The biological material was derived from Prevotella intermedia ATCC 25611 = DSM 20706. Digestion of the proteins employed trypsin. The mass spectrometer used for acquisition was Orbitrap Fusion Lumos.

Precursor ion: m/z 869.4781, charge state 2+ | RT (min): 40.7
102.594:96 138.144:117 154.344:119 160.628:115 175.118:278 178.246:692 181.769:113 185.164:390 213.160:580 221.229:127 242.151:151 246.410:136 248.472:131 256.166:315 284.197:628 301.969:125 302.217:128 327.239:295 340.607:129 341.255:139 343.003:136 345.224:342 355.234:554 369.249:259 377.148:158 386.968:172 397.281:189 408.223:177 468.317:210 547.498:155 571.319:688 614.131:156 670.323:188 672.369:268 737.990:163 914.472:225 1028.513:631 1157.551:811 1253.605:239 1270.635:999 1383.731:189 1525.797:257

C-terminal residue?
Arginine (R).

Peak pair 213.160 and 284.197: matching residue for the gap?
Here the gap is 71.037, a match for alanine (A) with its residue mass of 71.037.

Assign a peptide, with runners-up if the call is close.
IVAAILENNQTPEGIR (0.99)

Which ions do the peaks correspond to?
175.118 -> y1 | 185.164 -> a2 | 213.160 -> b2 | 242.151 -> VAA internal | 256.166 -> AAI internal | 284.197 -> b3 | 327.239 -> a4 | 345.224 -> y3 | 355.234 -> b4 | 369.249 -> AAIL internal | 468.317 -> b5 | 571.319 -> y5 | 672.369 -> y6 | 914.472 -> y8 | 1028.513 -> y9 | 1157.551 -> y10 | 1253.605 -> y11-NH3 | 1270.635 -> y11 | 1383.731 -> y12 | 1525.797 -> y14

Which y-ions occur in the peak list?
y1, y3, y5, y6, y8, y9, y10, y11, y12 and y14.